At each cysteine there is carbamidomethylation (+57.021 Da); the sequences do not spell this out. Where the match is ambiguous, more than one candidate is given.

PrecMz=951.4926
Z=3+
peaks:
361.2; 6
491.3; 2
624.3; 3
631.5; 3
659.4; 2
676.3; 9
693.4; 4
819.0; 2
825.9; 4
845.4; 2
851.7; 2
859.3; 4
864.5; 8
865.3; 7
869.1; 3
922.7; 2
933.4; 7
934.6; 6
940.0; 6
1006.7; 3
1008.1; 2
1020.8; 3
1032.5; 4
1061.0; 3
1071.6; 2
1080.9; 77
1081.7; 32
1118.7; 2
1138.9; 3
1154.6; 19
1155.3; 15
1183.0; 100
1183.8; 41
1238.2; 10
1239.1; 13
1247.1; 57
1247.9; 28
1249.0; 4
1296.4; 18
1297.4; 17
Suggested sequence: FNVQGFPTILVFGADKDTPLPYEGAR, 65% or FNVQGFPTILVFGADKDTPIPYEGAR, 20%
Precursor neutral mass: 2851.456 Da
Peak annotations (top candidate):
| m/z | ion |
|---|---|
| 1183.0 | y(22)++ |
| 1080.9 | y(20)++ |
| 1247.1 | y(23)++ |
| 1154.6 | y(21)++ |
| 1296.4 | y(24)++ |
| 676.3 | b(6)-NH3+ |
| 864.5 | y(24)+++ |
| 361.2 | b(3)+ |
| 693.4 | b(6)+ |
| 1118.7 | y(10)+ |
| 819.0 | y(15)++ |
| 1071.6 | y(20)-H2O++ |

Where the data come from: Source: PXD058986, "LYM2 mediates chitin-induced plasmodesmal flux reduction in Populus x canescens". Source species: Populus tremula x Populus alba. enzyme=trypsin. Mass spectrometer used: LTQ Orbitrap Velos. Fragments were measured at unit resolution, so match them within 0.5 m/z.